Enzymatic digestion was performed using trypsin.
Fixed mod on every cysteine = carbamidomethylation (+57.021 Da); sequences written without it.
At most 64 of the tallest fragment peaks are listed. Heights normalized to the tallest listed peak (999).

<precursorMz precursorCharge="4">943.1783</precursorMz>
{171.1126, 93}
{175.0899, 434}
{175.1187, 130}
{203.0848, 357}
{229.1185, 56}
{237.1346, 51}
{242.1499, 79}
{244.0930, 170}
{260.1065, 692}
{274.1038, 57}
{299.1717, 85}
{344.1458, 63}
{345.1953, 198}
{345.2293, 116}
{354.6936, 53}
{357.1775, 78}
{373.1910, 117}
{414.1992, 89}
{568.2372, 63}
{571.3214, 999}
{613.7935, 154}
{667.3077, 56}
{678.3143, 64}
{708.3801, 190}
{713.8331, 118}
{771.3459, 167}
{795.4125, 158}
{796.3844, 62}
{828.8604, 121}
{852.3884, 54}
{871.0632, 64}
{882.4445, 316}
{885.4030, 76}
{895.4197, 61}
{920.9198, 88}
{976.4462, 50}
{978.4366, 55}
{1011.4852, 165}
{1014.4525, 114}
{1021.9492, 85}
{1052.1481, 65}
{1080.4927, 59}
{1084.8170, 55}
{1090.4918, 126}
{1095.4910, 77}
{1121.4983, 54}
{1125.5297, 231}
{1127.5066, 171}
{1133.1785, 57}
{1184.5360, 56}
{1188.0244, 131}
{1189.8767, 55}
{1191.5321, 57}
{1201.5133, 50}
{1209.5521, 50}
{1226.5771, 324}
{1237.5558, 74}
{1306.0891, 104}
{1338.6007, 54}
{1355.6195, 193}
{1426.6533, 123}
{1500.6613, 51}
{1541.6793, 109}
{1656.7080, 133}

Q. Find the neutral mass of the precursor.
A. (m/z − 1.00728) × 4 = 3768.684 Da.

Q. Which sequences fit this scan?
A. AMGLQDIDESVHVNAFSDALDDAETNESSHPEGIR (prob. 0.99)

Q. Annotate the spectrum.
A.
internal GL: 171.1126
a2: 175.0899
y1: 175.1187
b2: 203.0848
internal DI: 229.1185
internal VH: 237.1346
internal LQ: 242.1499
internal QD: 244.0930
b3: 260.1065
internal SDA: 274.1038
internal GLQ: 299.1717
internal DID: 344.1458
a4: 345.1953
y3: 345.2293
y6 2+: 354.6936
internal LQD: 357.1775
b4: 373.1910
internal GLQD: 414.1992
y5: 571.3214
y11 2+: 613.7935
y12 2+: 678.3143
y6: 708.3801
y13 2+: 713.8331
y14 2+: 771.3459
y7: 795.4125
y15 2+: 828.8604
y24 3+: 871.0632
y8: 882.4445
y16 2+: 885.4030
y17 2+: 920.9198
y18 2+: 978.4366
y9: 1011.4852
y28 3+: 1014.4525
y19 2+: 1021.9492
y29 3+: 1052.1481
y30 3+: 1090.4918
y20 2+: 1095.4910
y10: 1125.5297
y31 3+: 1133.1785
y22 2+: 1188.0244
y33 3+: 1189.8767
y11-NH3: 1209.5521
y11: 1226.5771
y23 2+: 1237.5558
y24 2+: 1306.0891
y12-NH3: 1338.6007
y12: 1355.6195
y13: 1426.6533
y14: 1541.6793
y15: 1656.7080

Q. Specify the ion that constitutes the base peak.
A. The ion y5 accounts for m/z 571.3214: the last 5 residues (PEGIR), charge 1+.

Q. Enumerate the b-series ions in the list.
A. b2, b3 and b4.

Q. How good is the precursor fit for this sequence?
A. +0.8 ppm, based on a calculated m/z of 943.1775.